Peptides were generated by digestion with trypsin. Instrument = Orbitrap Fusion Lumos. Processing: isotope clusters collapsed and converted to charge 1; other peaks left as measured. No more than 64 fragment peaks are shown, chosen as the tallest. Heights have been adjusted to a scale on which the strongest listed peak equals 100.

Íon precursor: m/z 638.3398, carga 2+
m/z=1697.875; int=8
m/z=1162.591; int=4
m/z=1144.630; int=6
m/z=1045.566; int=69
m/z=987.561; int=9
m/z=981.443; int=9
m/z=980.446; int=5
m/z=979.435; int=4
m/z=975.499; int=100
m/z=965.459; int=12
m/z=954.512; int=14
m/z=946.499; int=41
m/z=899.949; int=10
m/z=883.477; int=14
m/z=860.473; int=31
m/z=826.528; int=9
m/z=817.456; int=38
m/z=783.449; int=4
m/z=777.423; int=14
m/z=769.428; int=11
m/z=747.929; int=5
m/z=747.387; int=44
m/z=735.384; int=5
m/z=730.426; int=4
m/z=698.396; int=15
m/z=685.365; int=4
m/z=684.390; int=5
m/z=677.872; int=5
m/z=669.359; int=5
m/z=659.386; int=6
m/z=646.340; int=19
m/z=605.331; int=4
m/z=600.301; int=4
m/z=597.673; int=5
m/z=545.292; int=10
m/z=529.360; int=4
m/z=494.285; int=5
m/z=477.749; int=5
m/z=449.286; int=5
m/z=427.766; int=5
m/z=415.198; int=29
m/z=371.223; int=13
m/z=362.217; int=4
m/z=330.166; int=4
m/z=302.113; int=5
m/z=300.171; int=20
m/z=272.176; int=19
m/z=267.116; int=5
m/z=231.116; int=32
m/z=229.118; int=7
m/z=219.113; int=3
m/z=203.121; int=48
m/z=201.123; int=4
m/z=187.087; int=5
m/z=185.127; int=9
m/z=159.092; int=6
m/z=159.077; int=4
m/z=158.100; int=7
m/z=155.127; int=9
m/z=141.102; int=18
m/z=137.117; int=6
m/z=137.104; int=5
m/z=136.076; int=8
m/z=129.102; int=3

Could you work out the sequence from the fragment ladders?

A precursor at m/z 638.3398 with charge 2+ means a neutral mass of 1274.665 Da.

y series from the C-terminal end, starting value H2O + H+ (19.018):
y1 155.127: +136.109 = K(+8.01)
y? 659.386: +504.259 = an open gap
y? 730.426: +71.040 = A
y? 817.456: +87.030 = S
y? 946.499: +129.043 = E
y? 1045.566: +99.067 = V
y? 1144.630: +99.064 = V
Last y -> MH+ (whole peptide): 131.04 = M

These steps get as far as MVVESA<504.259>K(+8), leaving the gaps open.

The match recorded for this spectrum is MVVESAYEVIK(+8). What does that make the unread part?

Gap 504.259 -> YEVI (504.258)
The whole peptide comes to 1274.667 Da, against 1274.665 measured.

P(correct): 99%
Annotated peaks: 1045.566 -> y9, 203.121 -> a2, 946.499 -> y8, 817.456 -> y7, 231.116 -> b2, 155.127 -> y1, 136.076 -> imm. Y, 1144.630 -> y10, 659.386 -> y5, 137.117 -> y1-H2O, 730.426 -> y6